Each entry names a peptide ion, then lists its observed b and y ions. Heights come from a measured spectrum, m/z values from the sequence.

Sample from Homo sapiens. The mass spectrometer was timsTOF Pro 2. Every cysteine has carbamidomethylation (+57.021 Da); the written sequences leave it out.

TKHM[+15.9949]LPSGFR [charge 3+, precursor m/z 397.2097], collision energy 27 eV
282.150 41 y5(2+)
367.209 42 b3
379.209 43 y3
406.210 49 b7(2+)
466.241 100 y4
480.740 39 y8(2+)
514.244 22 b4
563.294 46 y5
627.328 4 b5
676.378 72 y6
823.413 18 y7

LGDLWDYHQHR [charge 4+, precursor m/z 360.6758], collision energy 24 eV
286.140 38 b3
289.151 100 y4(2+)
312.178 51 y2
370.683 72 y5(2+)
428.196 99 y6(2+)
440.236 46 y3
577.295 28 y4
740.359 50 y5
855.386 29 y6
1041.465 46 y7

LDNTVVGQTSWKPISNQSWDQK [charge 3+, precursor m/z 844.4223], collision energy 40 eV
229.118 43 b2
275.171 33 y2
332.158 40 y5(2+)
343.161 46 b3
444.209 88 b4
453.209 46 y7(2+)
543.277 57 b5
576.278 13 y4
601.794 40 y10(2+)
642.346 37 b6
663.310 33 y5
665.841 35 y11(2+)
699.367 42 b7
770.412 44 b14(2+)
791.368 5 y6
802.397 34 y13(2+)
827.426 23 b8
852.921 36 y14(2+)
928.473 24 b9
945.461 80 y16(2+)
992.443 27 y8
994.995 100 y17(2+)
1015.505 11 b10
1044.529 60 y18(2+)
1095.053 63 y19(2+)
1105.527 22 y9
1152.074 36 y20(2+)
1201.585 36 b11
1202.580 24 y10
1209.588 41 y21(2+)
1330.675 10 y11

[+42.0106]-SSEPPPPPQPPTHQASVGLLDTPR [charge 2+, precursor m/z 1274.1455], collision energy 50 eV
373.219 70 y3
637.283 56 b6
771.436 100 y7
957.536 46 y9
959.447 29 b9
1028.573 25 y10

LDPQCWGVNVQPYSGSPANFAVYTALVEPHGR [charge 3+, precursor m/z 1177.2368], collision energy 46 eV
229.118 65 b2
466.252 47 y4
571.801 65 y10(2+)
595.295 63 y5
614.260 29 b5
787.410 55 y14(2+)
800.340 57 b6
807.447 37 y7
871.455 7 y16(2+)
878.484 27 y8
914.971 100 y17(2+)
943.481 67 y18(2+)
956.429 64 b8
979.532 38 y9
1117.055 52 y21(2+)
1142.595 45 y10
1181.085 47 y22(2+)
1297.599 49 b11
1312.701 7 y12

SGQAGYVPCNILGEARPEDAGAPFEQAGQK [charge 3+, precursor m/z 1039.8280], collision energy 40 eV
273.119 40 b3
344.156 39 b4
401.178 62 b5
403.230 35 y4
531.289 27 y5
552.278 32 y11(2+)
564.241 100 b6
660.331 34 y6
663.310 35 b7
722.839 25 y14(2+)
760.362 24 b8
800.889 41 y15(2+)
807.400 56 y7
837.407 33 b16(2+)
900.929 49 y17(2+)
904.452 17 y8
929.440 41 y18(2+)
950.455 58 b18(2+)
985.982 44 y19(2+)
1032.511 38 y10
1042.524 41 y20(2+)
1043.487 46 b20(2+)
1103.548 26 y11
1107.516 18 b22(2+)
1156.042 31 b23(2+)
1228.087 80 y23(2+)
1229.576 34 b24(2+)
1260.604 4 b12
1277.621 42 y24(2+)
1347.618 31 y13
1359.153 36 y25(2+)
1387.664 22 y26(2+)
1423.182 41 y27(2+)

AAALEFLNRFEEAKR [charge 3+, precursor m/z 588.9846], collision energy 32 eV
214.119 9 b3
327.203 10 b4
374.251 13 y3
456.245 21 b5
468.257 12 y7(2+)
503.294 5 y4
525.278 26 y8(2+)
581.820 19 y9(2+)
603.314 13 b6
632.336 3 y5
655.354 89 y10(2+)
716.398 8 b7
719.875 60 y11(2+)
731.870 11 b13(2+)
776.418 100 y12(2+)
779.405 11 y6
811.936 57 y13(2+)
847.455 25 y14(2+)
986.542 8 b9
1049.549 10 y8

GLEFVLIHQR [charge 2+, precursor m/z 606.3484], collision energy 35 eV
300.155 17 b3
303.178 14 y2
440.236 6 y3
447.224 11 b4
546.292 11 b5
553.320 55 y4
659.376 11 b6
666.405 100 y5
765.473 30 y6
772.460 5 b7
909.519 4 b8
912.541 30 y7
1041.584 16 y8

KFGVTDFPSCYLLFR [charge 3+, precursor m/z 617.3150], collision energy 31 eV
432.261 27 b4
435.271 21 y3
490.248 58 b9(2+)
528.271 28 y8(2+)
548.355 34 y4
601.805 29 y9(2+)
648.335 100 b6
711.419 45 y5
795.404 29 b7
871.449 23 y6
958.482 22 y7
979.488 21 b9
1055.534 50 y8
1139.519 16 b10
1302.582 29 b11

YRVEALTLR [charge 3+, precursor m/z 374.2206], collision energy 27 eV
288.203 33 y2
310.164 48 b5(2+)
320.172 37 b2
389.251 100 y3
417.229 66 b7(2+)
419.240 50 b3
502.335 38 y4
548.283 68 b4
573.372 40 y5
619.320 16 b5
702.414 45 y6
732.404 31 b6
801.483 66 y7